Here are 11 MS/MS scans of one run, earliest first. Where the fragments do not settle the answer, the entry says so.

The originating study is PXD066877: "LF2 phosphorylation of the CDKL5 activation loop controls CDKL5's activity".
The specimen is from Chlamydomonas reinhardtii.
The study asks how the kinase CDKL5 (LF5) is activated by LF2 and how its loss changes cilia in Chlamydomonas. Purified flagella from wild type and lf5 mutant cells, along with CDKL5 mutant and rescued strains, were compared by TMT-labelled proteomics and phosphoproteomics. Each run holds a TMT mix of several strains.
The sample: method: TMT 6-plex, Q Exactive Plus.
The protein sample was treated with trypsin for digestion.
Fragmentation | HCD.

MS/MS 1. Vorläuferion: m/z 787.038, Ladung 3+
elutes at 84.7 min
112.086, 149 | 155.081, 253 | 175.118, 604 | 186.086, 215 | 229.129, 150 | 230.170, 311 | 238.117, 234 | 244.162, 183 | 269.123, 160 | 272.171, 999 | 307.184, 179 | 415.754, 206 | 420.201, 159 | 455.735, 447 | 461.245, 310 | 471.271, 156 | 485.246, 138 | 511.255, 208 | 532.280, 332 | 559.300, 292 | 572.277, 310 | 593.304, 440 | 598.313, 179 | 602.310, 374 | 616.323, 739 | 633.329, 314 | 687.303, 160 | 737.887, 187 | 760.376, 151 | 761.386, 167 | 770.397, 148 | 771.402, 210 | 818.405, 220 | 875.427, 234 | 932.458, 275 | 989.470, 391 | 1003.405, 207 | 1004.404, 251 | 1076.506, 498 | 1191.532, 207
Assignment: [TMT6plex]-TRS[Phospho]GAGVTEDSGGGGGATAGASAR
Reliability: moderate, 65%
Lower-ranked matches: [TMT6plex]-T[Phospho]RSGAGVTEDSGGGGGATAGASAR, very weak, 25%
The doubt is over which residue is modified.
Source protein: EF-hand domain-containing protein (CHLRE_09g413950v5, A0A2K3DFU4); Residues: 1379-1402; Protein's organism: Chlamydomonas reinhardtii; Measured neutral mass: 2358.092 Da
Matched peaks for the leading candidate:
112.086, 149 = imm(R-NH3) | 155.081, 253 = ? | 175.118, 604 = y1 | 186.086, 215 = int. GAG | 229.129, 150 = y2-NH3 | 230.170, 311 = whole tag | 238.117, 234 = ? | 244.162, 183 = b2(2+) | 269.123, 160 = ? | 272.171, 999 = ? | 307.184, 179 = b4-H3PO4(2+) | 415.754, 206 = ? | 420.201, 159 = b6(2+) | 455.735, 447 = ? | 461.245, 310 = y5 | 471.271, 156 = b8-H3PO4(2+) | 485.246, 138 = ? | 511.255, 208 = b8-H2O(2+) | 532.280, 332 = y6 | 559.300, 292 = ? | 572.277, 310 = ? | 593.304, 440 = b10-H3PO4(2+) | 598.313, 179 = ? | 602.310, 374 = ? | 616.323, 739 = ? | 633.329, 314 = y7 | 687.303, 160 = ? | 737.887, 187 = ? | 760.376, 151 = ? | 761.386, 167 = y9 | 770.397, 148 = ? | 771.402, 210 = ? | 818.405, 220 = y10 | 875.427, 234 = y11 | 932.458, 275 = y12 | 989.470, 391 = y13 | 1003.405, 207 = ? | 1004.404, 251 = ? | 1076.506, 498 = y14 | 1191.532, 207 = y15

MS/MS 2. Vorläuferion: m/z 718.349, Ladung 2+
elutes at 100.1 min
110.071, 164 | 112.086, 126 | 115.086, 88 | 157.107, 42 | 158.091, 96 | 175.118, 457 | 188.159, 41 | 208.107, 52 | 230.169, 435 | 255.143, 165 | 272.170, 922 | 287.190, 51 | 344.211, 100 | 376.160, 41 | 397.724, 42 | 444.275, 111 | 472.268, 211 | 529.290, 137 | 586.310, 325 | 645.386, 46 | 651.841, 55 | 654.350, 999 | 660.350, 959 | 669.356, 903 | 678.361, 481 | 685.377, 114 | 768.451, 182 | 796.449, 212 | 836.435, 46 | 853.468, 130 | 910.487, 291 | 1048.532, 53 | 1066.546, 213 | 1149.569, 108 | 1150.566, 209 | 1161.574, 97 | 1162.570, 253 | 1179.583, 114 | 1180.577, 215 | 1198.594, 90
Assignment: [TMT6plex]-GGQGGPLGGSS[Phospho]PR
Reliability: strong, 95%
Lower-ranked matches: n/a
Modified residues: a TMT 6/10/11-plex tag on the N-terminus and phosphorylation on S11; Chemical formula: C53[13C]4H96N18[15N]O22P; Calculated monoisotopic mass: 1434.6819 Da; Bonds covered: 10 of 12; Source protein: pantothenate kinase (CHLRE_13g591400v5, A0A2K3D138); Residues: 1060-1072; Protein's organism: Chlamydomonas reinhardtii; Measured neutral mass: 1434.683 Da; Residues whose order the peaks leave open: P6-L7, S10-S11
Matched peaks:
110.071, 164 = ? | 112.086, 126 = imm(R-NH3) | 115.086, 88 = ? | 157.107, 42 = y1-H2O | 158.091, 96 = y1-NH3 | 175.118, 457 = y1 | 188.159, 41 = ? | 208.107, 52 = ? | 230.169, 435 = whole tag | 255.143, 165 = y2-NH3 | 272.170, 922 = y2 | 287.190, 51 = b1 | 344.211, 100 = b2 | 376.160, 41 = ? | 397.724, 42 = ? | 444.275, 111 = a3 | 472.268, 211 = b3 | 529.290, 137 = b4 | 586.310, 325 = b5 | 645.386, 46 = ? | 651.841, 55 = ? | 654.350, 999 = ? | 660.350, 959 = ? | 669.356, 903 = precursor-H3PO4(2+) | 678.361, 481 = ? | 685.377, 114 = ? | 768.451, 182 = a7 | 796.449, 212 = b7 | 836.435, 46 = b8-NH3 | 853.468, 130 = b8 | 910.487, 291 = b9 | 1048.532, 53 = ? | 1066.546, 213 = b11-H3PO4 | 1149.569, 108 = ? | 1150.566, 209 = ? | 1161.574, 97 = ? | 1162.570, 253 = ? | 1179.583, 114 = ? | 1180.577, 215 = ? | 1198.594, 90 = ?

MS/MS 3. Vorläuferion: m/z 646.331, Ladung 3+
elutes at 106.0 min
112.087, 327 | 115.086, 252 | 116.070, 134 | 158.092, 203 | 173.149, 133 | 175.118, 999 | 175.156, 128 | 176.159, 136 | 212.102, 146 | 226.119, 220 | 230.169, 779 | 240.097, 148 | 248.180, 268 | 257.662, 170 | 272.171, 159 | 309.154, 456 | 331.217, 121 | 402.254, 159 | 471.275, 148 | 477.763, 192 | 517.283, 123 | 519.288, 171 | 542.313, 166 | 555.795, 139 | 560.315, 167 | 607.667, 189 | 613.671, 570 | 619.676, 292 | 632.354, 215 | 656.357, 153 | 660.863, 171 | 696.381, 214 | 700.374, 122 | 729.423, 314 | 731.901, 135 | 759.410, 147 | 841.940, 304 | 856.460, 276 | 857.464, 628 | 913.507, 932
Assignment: [TMT6plex]-TAS[Phospho]ANNRPSPLAATTR
Reliability: very strong, 98%
Lower-ranked matches: n/a
Modified residues: a TMT 6/10/11-plex tag on the N-terminus and phosphorylation on S3; Chemical formula: C74[13C]4H135N25[15N]O29P; Calculated monoisotopic mass: 1935.9730 Da; Bonds covered: 6 of 15; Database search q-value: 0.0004; Source protein: Kinesin motor domain-containing protein (CHLRE_19g750197v5, A0A2K3CNE1); Residues: 68-83; Protein's organism: Chlamydomonas reinhardtii; Measured neutral mass: 1935.971 Da; Residues whose order the peaks leave open: S3-R7, P8-S9, P10-L11, A12-T15
Matched peaks:
112.087, 327 = imm(R-NH3) | 115.086, 252 = ? | 116.070, 134 = ? | 158.092, 203 = y1-NH3 | 173.149, 133 = ? | 175.118, 999 = y1 | 175.156, 128 = ? | 176.159, 136 = ? | 212.102, 146 = ? | 226.119, 220 = ? | 230.169, 779 = whole tag | 240.097, 148 = ? | 248.180, 268 = ? | 257.662, 170 = ? | 272.171, 159 = ? | 309.154, 456 = ? | 331.217, 121 = b1 | 402.254, 159 = b2 | 471.275, 148 = b3-H3PO4 | 477.763, 192 = ? | 517.283, 123 = ? | 519.288, 171 = y5 | 542.313, 166 = b4-H3PO4 | 555.795, 139 = b9-H3PO4(2+) | 560.315, 167 = ? | 607.667, 189 = ? | 613.671, 570 = precursor-H3PO4(3+) | 619.676, 292 = ? | 632.354, 215 = ? | 656.357, 153 = b5-H3PO4 | 660.863, 171 = b11-H3PO4(2+) | 696.381, 214 = b12-H3PO4(2+) | 700.374, 122 = ? | 729.423, 314 = y7 | 731.901, 135 = b13-H3PO4(2+) | 759.410, 147 = ? | 841.940, 304 = ? | 856.460, 276 = ? | 857.464, 628 = ? | 913.507, 932 = y9

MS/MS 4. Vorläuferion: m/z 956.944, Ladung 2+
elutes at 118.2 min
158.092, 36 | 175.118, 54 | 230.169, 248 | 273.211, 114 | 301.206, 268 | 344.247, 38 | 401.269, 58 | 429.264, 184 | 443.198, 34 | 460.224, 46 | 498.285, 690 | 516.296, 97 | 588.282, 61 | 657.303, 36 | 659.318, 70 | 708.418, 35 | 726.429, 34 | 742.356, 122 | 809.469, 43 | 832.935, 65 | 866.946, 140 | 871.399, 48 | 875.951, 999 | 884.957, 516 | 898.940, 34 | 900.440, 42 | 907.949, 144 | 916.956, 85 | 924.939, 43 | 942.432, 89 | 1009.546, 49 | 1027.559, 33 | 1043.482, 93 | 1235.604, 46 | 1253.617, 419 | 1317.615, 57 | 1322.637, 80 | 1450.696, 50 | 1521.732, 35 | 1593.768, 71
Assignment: [TMT6plex]-AQS[Phospho]PLTAEM[Oxidation]AGAGGGGGR
Reliability: moderate, 80%
Lower-ranked matches: [TMT6plex]-AQSPLT[Phospho]AEM[Oxidation]AGAGGGGGR, very weak, 15%
The doubt is over which residue is modified.
Source protein: EF-hand domain-containing protein (CHLRE_17g718900v5, A0A2K3CQ62); Residues: 1103-1120; Protein's organism: Chlamydomonas reinhardtii; Measured neutral mass: 1911.873 Da
Matched peaks for the leading candidate:
158.092, 36 = y1-NH3 | 175.118, 54 = y1 | 230.169, 248 = whole tag | 273.211, 114 = a1 | 301.206, 268 = b1 | 344.247, 38 = ? | 401.269, 58 = a2 | 429.264, 184 = b2 | 443.198, 34 = y6-NH3 | 460.224, 46 = y6 | 498.285, 690 = b3-H3PO4 | 516.296, 97 = ? | 588.282, 61 = y8 | 657.303, 36 = ? | 659.318, 70 = y9 | 708.418, 35 = b5-H3PO4 | 726.429, 34 = ? | 742.356, 122 = y10-CH4SO | 809.469, 43 = b6-H3PO4 | 832.935, 65 = ? | 866.946, 140 = ? | 871.399, 48 = y11-CH4SO | 875.951, 999 = ? | 884.957, 516 = ? | 898.940, 34 = ? | 900.440, 42 = ? | 907.949, 144 = precursor-H3PO4(2+) | 916.956, 85 = ? | 924.939, 43 = precursor-CH4SO(2+) | 942.432, 89 = y12-CH4SO | 1009.546, 49 = b8-H3PO4 | 1027.559, 33 = ? | 1043.482, 93 = y13-CH4SO | 1235.604, 46 = ? | 1253.617, 419 = y15-CH4SO | 1317.615, 57 = y15 | 1322.637, 80 = ? | 1450.696, 50 = ? | 1521.732, 35 = ? | 1593.768, 71 = ?

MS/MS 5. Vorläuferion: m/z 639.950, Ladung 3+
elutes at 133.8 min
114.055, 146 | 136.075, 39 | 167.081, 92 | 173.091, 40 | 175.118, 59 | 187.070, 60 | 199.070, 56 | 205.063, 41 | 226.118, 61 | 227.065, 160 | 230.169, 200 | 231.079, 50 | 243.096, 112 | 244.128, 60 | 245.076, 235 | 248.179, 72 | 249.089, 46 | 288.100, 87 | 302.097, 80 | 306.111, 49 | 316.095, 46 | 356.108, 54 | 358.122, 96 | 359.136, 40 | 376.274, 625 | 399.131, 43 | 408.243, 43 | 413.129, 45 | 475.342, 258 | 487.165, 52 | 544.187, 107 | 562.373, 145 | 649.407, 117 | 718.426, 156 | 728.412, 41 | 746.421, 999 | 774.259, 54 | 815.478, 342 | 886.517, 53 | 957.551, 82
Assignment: [Acetyl]-AEDEGM[Oxidation]TAAAPS[Phospho]SSVK[TMT6plex]
Reliability: strong, 95%
Lower-ranked matches: n/a
Modified residues: acetylation on the N-terminus, oxidation on M6, phosphorylation on S12 and a TMT 6/10/11-plex tag on K16; Chemical formula: C72[13C]4H126N18[15N]O34PS; Calculated monoisotopic mass: 1916.8277 Da; Bonds covered: 9 of 15; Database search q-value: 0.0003; Measured neutral mass: 1916.828 Da; Residues whose order the peaks leave open: M6-S12
Matched peaks:
114.055, 146 = b1 | 136.075, 39 = ? | 167.081, 92 = ? | 173.091, 40 = int. TA | 175.118, 59 = ? | 187.070, 60 = int. EG | 199.070, 56 = ? | 205.063, 41 = int. GM[Oxidation] | 226.118, 61 = int. TAA-H2O | 227.065, 160 = int. ED-H2O | 230.169, 200 = whole tag | 231.079, 50 = int. M[Oxidation]T-H2O | 243.096, 112 = b2 | 244.128, 60 = int. TAA | 245.076, 235 = int. ED | 248.179, 72 = ? | 249.089, 46 = int. M[Oxidation]T | 288.100, 87 = int. GM[Oxidation]T-H2O | 302.097, 80 = int. DEG | 306.111, 49 = int. GM[Oxidation]T | 316.095, 46 = ? | 356.108, 54 = ? | 358.122, 96 = b3 | 359.136, 40 = ? | 376.274, 625 = y1 | 399.131, 43 = ? | 408.243, 43 = y6-H3PO4(2+) | 413.129, 45 = ? | 475.342, 258 = y2 | 487.165, 52 = b4 | 544.187, 107 = b5 | 562.373, 145 = y3 | 649.407, 117 = y4 | 718.426, 156 = y5-H3PO4 | 728.412, 41 = ? | 746.421, 999 = ? | 774.259, 54 = b7-H2O | 815.478, 342 = y6-H3PO4 | 886.517, 53 = y7-H3PO4 | 957.551, 82 = y8-H3PO4

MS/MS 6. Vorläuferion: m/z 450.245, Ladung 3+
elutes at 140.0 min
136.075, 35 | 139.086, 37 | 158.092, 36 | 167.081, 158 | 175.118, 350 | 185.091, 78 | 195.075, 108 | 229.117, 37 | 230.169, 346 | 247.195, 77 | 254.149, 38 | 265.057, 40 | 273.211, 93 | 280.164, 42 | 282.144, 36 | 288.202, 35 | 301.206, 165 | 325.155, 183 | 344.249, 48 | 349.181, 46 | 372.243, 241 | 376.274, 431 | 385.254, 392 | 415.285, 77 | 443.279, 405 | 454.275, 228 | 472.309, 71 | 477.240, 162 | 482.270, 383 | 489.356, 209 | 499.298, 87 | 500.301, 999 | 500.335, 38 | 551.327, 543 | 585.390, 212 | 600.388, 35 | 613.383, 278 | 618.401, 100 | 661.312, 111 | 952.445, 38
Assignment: [TMT6plex]-AAAGLSPS[Phospho]PIR
Reliability: very strong, 98%
Lower-ranked matches: n/a
Modified residues: a TMT 6/10/11-plex tag on the N-terminus and phosphorylation on S8; Chemical formula: C53[13C]4H99N15[15N]O19P; Calculated monoisotopic mass: 1347.7115 Da; Bonds covered: 9 of 10; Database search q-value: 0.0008; Source protein: Polycystin cation channel PKD1/PKD2 domain-containing protein (CHLRE_12g539650v5, A0A2K3D706); Residues: 3735-3745; Protein's organism: Chlamydomonas reinhardtii; Measured neutral mass: 1347.713 Da; Residues whose order the peaks leave open: P7-S8
Matched peaks:
136.075, 35 = ? | 139.086, 37 = ? | 158.092, 36 = y1-NH3 | 167.081, 158 = int. SP-H2O | 175.118, 350 = y1 | 185.091, 78 = int. SP | 195.075, 108 = ? | 229.117, 37 = ? | 230.169, 346 = whole tag | 247.195, 77 = ? | 254.149, 38 = ? | 265.057, 40 = int. PS[Phospho] | 273.211, 93 = a1 | 280.164, 42 = ? | 282.144, 36 = ? | 288.202, 35 = y2 | 301.206, 165 = b1 | 325.155, 183 = y5(2+) | 344.249, 48 = a2 | 349.181, 46 = ? | 372.243, 241 = b2 | 376.274, 431 = ? | 385.254, 392 = y3 | 415.285, 77 = a3 | 443.279, 405 = b3 | 454.275, 228 = y4-H3PO4 | 472.309, 71 = a4 | 477.240, 162 = ? | 482.270, 383 = ? | 489.356, 209 = ? | 499.298, 87 = ? | 500.301, 999 = b4 | 500.335, 38 = ? | 551.327, 543 = y5-H3PO4 | 585.390, 212 = a5 | 600.388, 35 = ? | 613.383, 278 = b5 | 618.401, 100 = ? | 661.312, 111 = ? | 952.445, 38 = ?

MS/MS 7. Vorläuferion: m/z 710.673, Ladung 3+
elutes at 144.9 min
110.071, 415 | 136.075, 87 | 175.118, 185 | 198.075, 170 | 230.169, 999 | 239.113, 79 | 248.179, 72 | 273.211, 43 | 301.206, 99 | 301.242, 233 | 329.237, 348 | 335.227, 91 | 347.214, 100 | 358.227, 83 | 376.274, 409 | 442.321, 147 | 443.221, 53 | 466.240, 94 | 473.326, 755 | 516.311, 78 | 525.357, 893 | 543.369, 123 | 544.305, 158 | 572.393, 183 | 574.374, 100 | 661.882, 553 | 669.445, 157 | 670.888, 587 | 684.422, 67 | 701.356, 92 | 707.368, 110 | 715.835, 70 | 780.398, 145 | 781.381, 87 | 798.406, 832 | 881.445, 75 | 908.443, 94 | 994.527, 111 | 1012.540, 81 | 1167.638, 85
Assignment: [TMT6plex]-AGWYSNADSGTHT[Phospho]PK[TMT6plex]
Reliability: weak, 45%
Lower-ranked matches: [TMT6plex]-AGWYSNADSGT[Phospho]HTPK[TMT6plex], very weak, 30%; [TMT6plex]-AGWYSNADS[Phospho]GTHTPK[TMT6plex], very weak, 20%; [TMT6plex]-AGWYS[Phospho]NADSGTHTPK[TMT6plex], very weak, 5%
The doubt is over which residue is modified.
Source protein: Dynein axonemal intermediate chain 4 (BOP5, Q5XPS1); Residues: 129-143; Protein's organism: Chlamydomonas reinhardtii; Measured neutral mass: 2128.997 Da
Matched peaks for the leading candidate:
110.071, 415 = imm(H) | 136.075, 87 = imm(Y) | 175.118, 185 = ? | 198.075, 170 = ? | 230.169, 999 = whole tag | 239.113, 79 = ? | 248.179, 72 = ? | 273.211, 43 = a1 | 301.206, 99 = b1 | 301.242, 233 = ? | 329.237, 348 = ? | 335.227, 91 = ? | 347.214, 100 = y4-H3PO4(2+) | 358.227, 83 = b2 | 376.274, 409 = y1 | 442.321, 147 = ? | 443.221, 53 = ? | 466.240, 94 = ? | 473.326, 755 = y2 | 516.311, 78 = a3 | 525.357, 893 = ? | 543.369, 123 = ? | 544.305, 158 = b3 | 572.393, 183 = ? | 574.374, 100 = ? | 661.882, 553 = ? | 669.445, 157 = ? | 670.888, 587 = ? | 684.422, 67 = ? | 701.356, 92 = ? | 707.368, 110 = b4 | 715.835, 70 = ? | 780.398, 145 = ? | 781.381, 87 = ? | 798.406, 832 = ? | 881.445, 75 = ? | 908.443, 94 = b6 | 994.527, 111 = ? | 1012.540, 81 = ? | 1167.638, 85 = ?

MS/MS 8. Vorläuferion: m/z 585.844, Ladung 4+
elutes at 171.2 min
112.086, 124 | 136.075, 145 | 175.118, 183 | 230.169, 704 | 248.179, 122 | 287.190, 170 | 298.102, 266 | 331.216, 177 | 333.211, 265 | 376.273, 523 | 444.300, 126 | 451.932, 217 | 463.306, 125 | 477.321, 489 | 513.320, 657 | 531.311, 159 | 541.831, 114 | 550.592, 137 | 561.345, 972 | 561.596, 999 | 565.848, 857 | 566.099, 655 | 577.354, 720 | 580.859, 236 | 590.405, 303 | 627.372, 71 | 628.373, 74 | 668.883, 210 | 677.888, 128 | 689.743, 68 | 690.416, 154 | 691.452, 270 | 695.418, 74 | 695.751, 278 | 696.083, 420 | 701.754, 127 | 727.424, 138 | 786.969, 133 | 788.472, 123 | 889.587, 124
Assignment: [TMT6plex]-TIS[Phospho]PK[TMT6plex]DRDVVTLTK[TMT6plex]
Reliability: very strong, 99%
Lower-ranked matches: n/a
Modified residues: a TMT 6/10/11-plex tag on the N-terminus, phosphorylation on S3, a TMT 6/10/11-plex tag on K5 and a TMT 6/10/11-plex tag on K14; Chemical formula: C92[13C]12H182N22[15N]3O32P; Calculated monoisotopic mass: 2339.3434 Da; Bonds covered: 9 of 13; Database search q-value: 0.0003; Source protein: Cilia- and flagella-associated protein 45 (CFAP45, A8I9E8); Residues: 49-62; Protein's organism: Chlamydomonas reinhardtii; Measured neutral mass: 2339.347 Da; Residues whose order the peaks leave open: P4-D6, R7-D8
Matched peaks:
112.086, 124 = imm(R-NH3) | 136.075, 145 = ? | 175.118, 183 = ? | 230.169, 704 = whole tag | 248.179, 122 = ? | 287.190, 170 = y3-NH3(2+) | 298.102, 266 = ? | 331.216, 177 = b1 | 333.211, 265 = ? | 376.273, 523 = y1 | 444.300, 126 = b2 | 451.932, 217 = ? | 463.306, 125 = ? | 477.321, 489 = y2 | 513.320, 657 = b3-H3PO4 | 531.311, 159 = ? | 541.831, 114 = b6-H3PO4(2+) | 550.592, 137 = ? | 561.345, 972 = precursor-H3PO4(4+) | 561.596, 999 = precursor-H3PO4(4+) M+1 | 565.848, 857 = ? | 566.099, 655 = ? | 577.354, 720 = y11(3+) | 580.859, 236 = y8(2+) | 590.405, 303 = y3 | 627.372, 71 = ? | 628.373, 74 = ? | 668.883, 210 = ? | 677.888, 128 = ? | 689.743, 68 = ? | 690.416, 154 = ? | 691.452, 270 = y4 | 695.418, 74 = ? | 695.751, 278 = ? | 696.083, 420 = ? | 701.754, 127 = ? | 727.424, 138 = ? | 786.969, 133 = ? | 788.472, 123 = ? | 889.587, 124 = y6

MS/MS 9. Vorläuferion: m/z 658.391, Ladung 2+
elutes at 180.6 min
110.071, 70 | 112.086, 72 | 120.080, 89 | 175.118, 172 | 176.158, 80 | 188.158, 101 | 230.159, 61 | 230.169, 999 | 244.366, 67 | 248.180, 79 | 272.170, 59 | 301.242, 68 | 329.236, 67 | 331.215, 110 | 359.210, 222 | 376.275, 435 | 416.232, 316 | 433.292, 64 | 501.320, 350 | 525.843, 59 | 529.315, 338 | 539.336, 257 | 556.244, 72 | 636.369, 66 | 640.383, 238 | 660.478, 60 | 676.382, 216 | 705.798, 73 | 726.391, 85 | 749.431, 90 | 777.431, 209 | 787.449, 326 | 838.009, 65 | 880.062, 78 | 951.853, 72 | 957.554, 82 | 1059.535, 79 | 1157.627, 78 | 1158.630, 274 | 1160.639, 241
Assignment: [TMT6plex]-EGIFTYK[TMT6plex]
Reliability: strong, 90%
Lower-ranked matches: n/a
Modified residues: a TMT 6/10/11-plex tag on the N-terminus and a TMT 6/10/11-plex tag on K7; Chemical formula: C57[13C]8H100N10[15N]2O16; Calculated monoisotopic mass: 1314.7589 Da; Bonds covered: 6 of 6; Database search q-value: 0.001; Source protein: Uncharacterized protein (CHLRE_03g200700v5, A0A2K3DZF0); Residues: 36-42; Protein's organism: Chlamydomonas reinhardtii; Measured neutral mass: 1314.767 Da; Residues whose order the peaks leave open: none
Matched peaks:
110.071, 70 = ? | 112.086, 72 = ? | 120.080, 89 = imm(F) | 175.118, 172 = ? | 176.158, 80 = ? | 188.158, 101 = ? | 230.159, 61 = ? | 230.169, 999 = whole tag | 244.366, 67 = ? | 248.180, 79 = ? | 272.170, 59 = ? | 301.242, 68 = ? | 329.236, 67 = ? | 331.215, 110 = a1 | 359.210, 222 = b1 | 376.275, 435 = y1 | 416.232, 316 = b2 | 433.292, 64 = ? | 501.320, 350 = a3 | 525.843, 59 = ? | 529.315, 338 = b3 | 539.336, 257 = y2 | 556.244, 72 = ? | 636.369, 66 = ? | 640.383, 238 = y3 | 660.478, 60 = ? | 676.382, 216 = b4 | 705.798, 73 = ? | 726.391, 85 = ? | 749.431, 90 = a5 | 777.431, 209 = b5 | 787.449, 326 = y4 | 838.009, 65 = ? | 880.062, 78 = ? | 951.853, 72 = ? | 957.554, 82 = y6 | 1059.535, 79 = ? | 1157.627, 78 = ? | 1158.630, 274 = ? | 1160.639, 241 = ?

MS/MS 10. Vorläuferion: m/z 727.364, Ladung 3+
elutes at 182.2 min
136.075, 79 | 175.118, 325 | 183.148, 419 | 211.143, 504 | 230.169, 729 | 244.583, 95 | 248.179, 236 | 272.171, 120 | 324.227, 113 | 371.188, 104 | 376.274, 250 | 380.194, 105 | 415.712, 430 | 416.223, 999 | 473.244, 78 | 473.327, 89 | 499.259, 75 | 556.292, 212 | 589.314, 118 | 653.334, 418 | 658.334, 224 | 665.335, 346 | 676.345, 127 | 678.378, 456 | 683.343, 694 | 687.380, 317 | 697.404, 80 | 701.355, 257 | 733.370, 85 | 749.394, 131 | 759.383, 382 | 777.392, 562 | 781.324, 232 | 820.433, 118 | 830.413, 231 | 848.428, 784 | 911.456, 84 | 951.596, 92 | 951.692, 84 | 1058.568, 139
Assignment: [TMT6plex]-SAGSGSTAPLLIDPST[Phospho]PRGS
Reliability: moderate, 80%
Lower-ranked matches: [TMT6plex]-SAGSGSTAPLLIDPS[Phospho]TPRGS, very weak, 5%
The doubt is over which residue is modified.
Source protein: Calcium-transporting ATPase (CHLRE_02g145100v5, A0A2K3E3U6); Residues: 1165-1184; Protein's organism: Chlamydomonas reinhardtii; Measured neutral mass: 2179.070 Da
Matched peaks for the leading candidate:
136.075, 79 = ? | 175.118, 325 = ? | 183.148, 419 = int. PL-CO | 211.143, 504 = int. PL | 230.169, 729 = whole tag | 244.583, 95 = ? | 248.179, 236 = ? | 272.171, 120 = ? | 324.227, 113 = int. PLL | 371.188, 104 = ? | 376.274, 250 = ? | 380.194, 105 = ? | 415.712, 430 = ? | 416.223, 999 = y4 | 473.244, 78 = ? | 473.327, 89 = ? | 499.259, 75 = y5-H3PO4 | 556.292, 212 = ? | 589.314, 118 = b5 | 653.334, 418 = ? | 658.334, 224 = b6-H2O | 665.335, 346 = ? | 676.345, 127 = b6 | 678.378, 456 = ? | 683.343, 694 = y7-H3PO4 | 687.380, 317 = ? | 697.404, 80 = ? | 701.355, 257 = ? | 733.370, 85 = ? | 749.394, 131 = a7 | 759.383, 382 = b7-H2O | 777.392, 562 = b7 | 781.324, 232 = y7 | 820.433, 118 = a8 | 830.413, 231 = b8-H2O | 848.428, 784 = b8 | 911.456, 84 = y9-H3PO4 | 951.596, 92 = ? | 951.692, 84 = ? | 1058.568, 139 = b10

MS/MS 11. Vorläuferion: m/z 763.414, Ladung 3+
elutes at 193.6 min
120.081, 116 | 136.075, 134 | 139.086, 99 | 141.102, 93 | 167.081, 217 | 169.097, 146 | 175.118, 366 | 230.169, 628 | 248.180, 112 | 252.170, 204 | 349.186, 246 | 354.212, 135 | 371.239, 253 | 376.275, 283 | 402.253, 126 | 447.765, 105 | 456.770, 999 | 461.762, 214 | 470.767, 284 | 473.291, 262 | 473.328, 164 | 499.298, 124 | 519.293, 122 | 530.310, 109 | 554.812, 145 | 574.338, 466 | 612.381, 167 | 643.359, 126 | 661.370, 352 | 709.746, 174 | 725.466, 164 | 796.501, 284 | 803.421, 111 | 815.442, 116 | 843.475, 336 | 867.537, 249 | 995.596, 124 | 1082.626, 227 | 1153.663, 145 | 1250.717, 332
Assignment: [TMT6plex]-TAATSLS[Phospho]PPASQAALLQPVR
Reliability: very strong, 99%
Lower-ranked matches: n/a
Modified residues: a TMT 6/10/11-plex tag on the N-terminus and phosphorylation on S7; Chemical formula: C94[13C]4H168N26[15N]O33P; Calculated monoisotopic mass: 2287.2140 Da; Bonds covered: 15 of 19; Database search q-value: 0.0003; Source protein: Uncharacterized protein (CHLRE_12g489250v5, A0A2K3D268); Residues: 1088-1107; Protein's organism: Chlamydomonas reinhardtii; Measured neutral mass: 2287.220 Da; Residues whose order the peaks leave open: T1-A2, L6-P8, P18-V19
Matched peaks:
120.081, 116 = ? | 136.075, 134 = ? | 139.086, 99 = ? | 141.102, 93 = int. PA-CO | 167.081, 217 = ? | 169.097, 146 = int. PA | 175.118, 366 = y1 | 230.169, 628 = whole tag | 248.180, 112 = ? | 252.170, 204 = ? | 349.186, 246 = ? | 354.212, 135 = y3-NH3 | 371.239, 253 = y3 | 376.275, 283 = ? | 402.253, 126 = b2 | 447.765, 105 = ? | 456.770, 999 = ? | 461.762, 214 = ? | 470.767, 284 = ? | 473.291, 262 = b3 | 473.328, 164 = ? | 499.298, 124 = y4 | 519.293, 122 = ? | 530.310, 109 = ? | 554.812, 145 = ? | 574.338, 466 = b4 | 612.381, 167 = y5 | 643.359, 126 = b5-H2O | 661.370, 352 = b5 | 709.746, 174 = ? | 725.466, 164 = y6 | 796.501, 284 = y7 | 803.421, 111 = ? | 815.442, 116 = ? | 843.475, 336 = b7-H3PO4 | 867.537, 249 = y8 | 995.596, 124 = y9 | 1082.626, 227 = y10 | 1153.663, 145 = y11 | 1250.717, 332 = y12